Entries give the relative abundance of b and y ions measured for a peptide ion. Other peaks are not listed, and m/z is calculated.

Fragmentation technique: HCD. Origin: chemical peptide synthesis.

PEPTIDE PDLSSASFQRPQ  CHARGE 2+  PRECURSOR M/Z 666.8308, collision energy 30
147.076 [100%] <y1>,
213.087 [86%] <b2>,
244.129 [73%] <y2>,
326.171 [43%] <b3>,
381.698 [6%] <y6^2>,
400.230 [14%] <y3>,
413.203 [22%] <b4>,
417.217 [6%] <y7^2>,
460.733 [22%] <y8^2>,
504.249 [10%] <y9^2>,
528.289 [17%] <y4>,
560.791 [14%] <y10^2>,
571.272 [13%] <b6>,
618.304 [20%] <y11^2>,
658.304 [13%] <b7>,
675.357 [18%] <y5>,
762.389 [49%] <y6>,
833.426 [35%] <y7>,
920.458 [56%] <y8>,
933.431 [21%] <b9>,
1007.490 [58%] <y9>,
1089.532 [13%] <b10>,
1120.575 [19%] <y10>,
1235.601 [19%] <y11>

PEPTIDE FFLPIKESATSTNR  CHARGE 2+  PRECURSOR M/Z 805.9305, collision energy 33
175.119 [9%] <y1>,
289.162 [1%] <y2>,
295.144 [89%] <b2>,
390.210 [4%] <y3>,
408.228 [8%] <b3>,
477.242 [4%] <y4>,
497.252 [30%] <y9^2>,
505.281 [5%] <b4>,
553.794 [6%] <y10^2>,
578.289 [9%] <y5>,
602.320 [75%] <y11^2>,
649.326 [11%] <y6>,
658.862 [27%] <y12^2>,
732.396 [3%] <y13^2>,
736.358 [41%] <y7>,
865.401 [51%] <y8>,
875.503 [1%] <b7>,
993.496 [46%] <y9>,
1106.580 [15%] <y10>,
1203.633 [100%] <y11>,
1316.717 [5%] <y12>

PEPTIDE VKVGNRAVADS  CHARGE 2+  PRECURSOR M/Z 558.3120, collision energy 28
106.050 [4%] <y1>,
221.077 [11%] <y2>,
228.171 [68%] <b2>,
292.114 [7%] <y3>,
327.239 [22%] <b3>,
363.224 [4%] <b7^2>,
391.182 [2%] <y4>,
412.759 [28%] <b8^2>,
444.730 [2%] <y9^2>,
448.277 [32%] <b9^2>,
505.791 [97%] <b10^2>,
508.778 [75%] <y10^2>,
618.321 [2%] <y6>,
654.405 [2%] <b6>,
725.442 [4%] <b7>,
732.363 [4%] <y7>,
789.385 [41%] <y8>,
824.510 [10%] <b8>,
888.453 [100%] <y9>,
895.547 [5%] <b9>,
1010.574 [1%] <b10>,
1016.548 [2%] <y10>

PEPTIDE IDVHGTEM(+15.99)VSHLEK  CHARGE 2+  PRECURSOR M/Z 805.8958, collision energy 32
147.113 [16%] <y1>,
229.118 [29%] <b2>,
276.155 [29%] <y2>,
328.187 [4%] <b3>,
389.239 [35%] <y3>,
465.246 [47%] <b4>,
522.267 [18%] <b5>,
526.298 [24%] <y4>,
611.780 [28%] <b11^2>,
613.330 [30%] <y5>,
623.315 [10%] <b6>,
642.306 [100%] <y11^2>,
668.322 [16%] <b12^2>,
691.840 [63%] <y12^2>,
712.399 [8%] <y6>,
732.843 [33%] <b13^2>,
749.354 [13%] <y13^2>,
752.357 [12%] <b7>,
859.434 [8%] <y7>,
899.393 [8%] <b8>,
988.477 [10%] <y8>,
998.461 [12%] <b9>,
1085.493 [15%] <b10>,
1089.525 [17%] <y9>,
1146.546 [94%] <y10>,
1222.552 [10%] <b11>,
1283.605 [7%] <y11>,
1335.636 [4%] <b12>

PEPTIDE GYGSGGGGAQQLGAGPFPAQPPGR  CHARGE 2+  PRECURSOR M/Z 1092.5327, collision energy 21
426.246 [100%] <y4>,
554.305 [10%] <y5>,
722.394 [30%] <y7>,
966.516 [10%] <y9>,
982.490 [10%] <y22^2>,
1023.537 [25%] <y10>,
1033.470 [10%] <b12>,
1094.574 [5%] <y11>,
1151.596 [20%] <y12>,
1161.528 [10%] <b14>,
1264.680 [5%] <y13>,
1462.671 [10%] <b17>,
1758.819 [25%] <b20>

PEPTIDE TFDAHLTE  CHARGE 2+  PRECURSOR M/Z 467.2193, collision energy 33
148.060 [43%] <y1>,
249.108 [15%] <y2>,
249.123 [16%] <b2>,
250.129 [4%] <y4^2>,
286.627 [3%] <b5^2>,
343.169 [4%] <b6^2>,
362.192 [5%] <y3>,
364.150 [8%] <b3>,
416.695 [4%] <y7^2>,
499.251 [33%] <y4>,
570.288 [26%] <y5>,
572.246 [21%] <b5>,
685.330 [100%] <b6>,
786.378 [5%] <b7>,
832.384 [25%] <y7>

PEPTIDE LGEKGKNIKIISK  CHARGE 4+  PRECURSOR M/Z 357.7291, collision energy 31
147.113 [32%] <y1>,
171.113 [8%] <b2>,
230.660 [2%] <y4^2>,
234.145 [58%] <y2>,
294.708 [4%] <y5^2>,
347.229 [28%] <y3>,
351.250 [2%] <y6^2>,
364.208 [4%] <b7^2>,
376.920 [12%] <y10^3>,
408.271 [5%] <y7^2>,
419.934 [4%] <y11^3>,
420.751 [2%] <b8^2>,
428.250 [28%] <b4>,
438.942 [100%] <y12^3>,
460.313 [32%] <y4>,
472.319 [1%] <y8^2>,
484.798 [26%] <b9^2>,
500.829 [31%] <y9^2>,
541.340 [21%] <b10^2>,
564.877 [28%] <y10^2>,
588.408 [16%] <y5>,
613.367 [2%] <b6>,
701.492 [4%] <y6>,
727.410 [11%] <b7>,
815.535 [5%] <y7>,
840.494 [3%] <b8>,
968.589 [3%] <b9>,
1000.651 [3%] <y9>

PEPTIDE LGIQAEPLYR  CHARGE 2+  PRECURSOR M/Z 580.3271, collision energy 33
171.113 [14%] <b2>,
175.119 [13%] <y1>,
284.197 [11%] <b3>,
338.182 [8%] <y2>,
412.255 [6%] <b4>,
438.732 [5%] <y7^2>,
451.266 [3%] <y3>,
483.293 [4%] <b5>,
495.274 [2%] <y8^2>,
548.319 [98%] <y4>,
612.335 [2%] <b6>,
677.362 [39%] <y5>,
748.399 [100%] <y6>,
876.457 [57%] <y7>,
989.541 [4%] <y8>,
1046.563 [17%] <y9>